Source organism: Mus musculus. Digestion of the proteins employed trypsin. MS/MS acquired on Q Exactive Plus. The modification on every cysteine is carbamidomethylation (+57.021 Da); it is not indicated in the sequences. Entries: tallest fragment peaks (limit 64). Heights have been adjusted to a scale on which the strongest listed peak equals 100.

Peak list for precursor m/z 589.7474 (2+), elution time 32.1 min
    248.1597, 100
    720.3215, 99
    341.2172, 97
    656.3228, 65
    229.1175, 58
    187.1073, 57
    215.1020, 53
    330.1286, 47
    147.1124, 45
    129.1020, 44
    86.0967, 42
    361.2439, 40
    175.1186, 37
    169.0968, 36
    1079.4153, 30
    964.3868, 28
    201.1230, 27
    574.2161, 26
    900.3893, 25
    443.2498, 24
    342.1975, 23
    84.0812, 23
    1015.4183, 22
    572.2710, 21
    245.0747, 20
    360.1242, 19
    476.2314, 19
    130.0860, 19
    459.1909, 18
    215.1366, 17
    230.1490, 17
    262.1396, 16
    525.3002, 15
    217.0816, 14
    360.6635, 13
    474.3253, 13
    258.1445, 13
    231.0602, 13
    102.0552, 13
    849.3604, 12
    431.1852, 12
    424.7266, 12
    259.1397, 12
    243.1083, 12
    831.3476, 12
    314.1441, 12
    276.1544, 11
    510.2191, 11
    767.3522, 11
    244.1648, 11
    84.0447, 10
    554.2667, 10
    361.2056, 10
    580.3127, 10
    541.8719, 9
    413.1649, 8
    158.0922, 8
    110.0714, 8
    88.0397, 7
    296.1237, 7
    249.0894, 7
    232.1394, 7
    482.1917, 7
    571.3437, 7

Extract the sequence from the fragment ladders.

The precursor at m/z 589.7474, charge 2+, has a neutral mass of 1177.480 Da.

y series, reading in from the C-terminus, initial value water plus a proton (19.018):
y1 147.1124: +128.0946 = K
y2 262.1396: +115.0272 = D
y3 361.2056: +99.0660 = V
y4 476.2314: +115.0258 = D
y6 720.3215: +244.0901 = a gap that fits M(+15.99) + P (order open)
y7 849.3604: +129.0389 = E
y8 964.3868: +115.0264 = D
y9 1079.4153: +115.0285 = D
From the last y ion up to MH+: 99.07 = V

Starting from a proton (1.007), the b series reads from the N-terminus:
b2 215.1020: +214.0947 = a gap that fits D + V (order open)
b3 330.1286: +115.0266 = D

These singly charged ions give only part of the sequence: VDDE[244.0901]DVDK.

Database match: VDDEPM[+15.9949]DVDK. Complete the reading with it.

Gap 244.0901 -> PM[+15.9949] (244.088)
Its calculated mass is 1177.481 Da, and the precursor gives 1177.480.

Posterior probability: 0.99
Fragment ions: y1 at 147.1124; y2 at 262.1396; y3 at 361.2056; y4 at 476.2314; y6 at 720.3215; y6++ at 360.6635; y7 at 849.3604; y8 at 964.3868; y9 at 1079.4153; b2 at 215.1020; b3 at 330.1286; y1-H2O at 129.1020; y1-NH3 at 130.0860; y6-CH4SO at 656.3228; y7-H2O at 831.3476; y8-CH4SO at 900.3893; y9-CH4SO at 1015.4183; a2 at 187.1073; int PM[+15.9949]DV at 459.1909; int PM[+15.9949]DVD at 574.2161; E-H2O immonium at 84.0447; K-NH3 immonium at 84.0812; D immonium at 88.0397; E immonium at 102.0552